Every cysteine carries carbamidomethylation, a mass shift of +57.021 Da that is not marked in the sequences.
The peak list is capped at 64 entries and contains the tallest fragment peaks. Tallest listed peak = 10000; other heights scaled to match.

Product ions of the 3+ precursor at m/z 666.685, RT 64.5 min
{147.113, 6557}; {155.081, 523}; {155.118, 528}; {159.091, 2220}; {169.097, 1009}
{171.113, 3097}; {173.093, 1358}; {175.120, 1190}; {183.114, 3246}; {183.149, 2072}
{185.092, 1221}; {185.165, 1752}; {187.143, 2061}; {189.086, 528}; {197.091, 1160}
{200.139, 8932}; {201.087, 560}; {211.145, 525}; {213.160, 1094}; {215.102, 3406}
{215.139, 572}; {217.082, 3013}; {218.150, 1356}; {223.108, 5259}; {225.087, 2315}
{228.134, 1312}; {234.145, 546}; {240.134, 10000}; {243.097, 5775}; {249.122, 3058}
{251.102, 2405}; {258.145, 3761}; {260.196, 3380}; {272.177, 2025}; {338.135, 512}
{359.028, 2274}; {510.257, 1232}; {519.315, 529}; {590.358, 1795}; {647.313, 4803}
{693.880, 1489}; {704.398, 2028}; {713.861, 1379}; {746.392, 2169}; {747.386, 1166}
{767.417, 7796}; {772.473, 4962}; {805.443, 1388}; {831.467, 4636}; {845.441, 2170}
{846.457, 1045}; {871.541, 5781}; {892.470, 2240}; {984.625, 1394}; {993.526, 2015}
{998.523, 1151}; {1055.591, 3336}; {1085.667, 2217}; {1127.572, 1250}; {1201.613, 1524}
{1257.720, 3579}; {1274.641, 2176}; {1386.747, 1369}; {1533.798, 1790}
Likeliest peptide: GTVVLSEFTATSTNASTIAK
Confidence: 90%
Modified residues: none | Share of listed intensity explained: 26% | Backbone bonds with an ion: 9 of 19 | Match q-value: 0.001 | Source protein: Vesicle-associated membrane protein 711 (VAMP711, O49377) | Location: 11-30 | Order taken from the database: G1-V3, V4-A10, S16-I18
Ion assignments: 147.11: y1; 200.14: y2-H2O; 218.15: y2; 240.13: b3-H2O; 258.15: b3; 519.32: y5; 590.36: y6; 704.40: y7; 805.44: y8; 892.47: y9; 993.53: y10

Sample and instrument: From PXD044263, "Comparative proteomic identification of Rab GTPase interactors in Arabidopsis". The material is from Arabidopsis thaliana. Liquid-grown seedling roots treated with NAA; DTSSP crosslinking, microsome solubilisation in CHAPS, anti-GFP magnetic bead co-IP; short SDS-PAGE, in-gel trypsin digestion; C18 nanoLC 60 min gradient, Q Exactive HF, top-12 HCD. The sample: strain: Col-0; material: roots; treatment: naphthyl acetic acid; dose: 5 µM; time: 3 days after treatment (17 days growth); medium: 0.3x Murashige and Skoog, 1% sucrose, liquid; extract: anti-GFP co-immunoprecipitation of crosslinked microsomes. Protease for the digest: trypsin.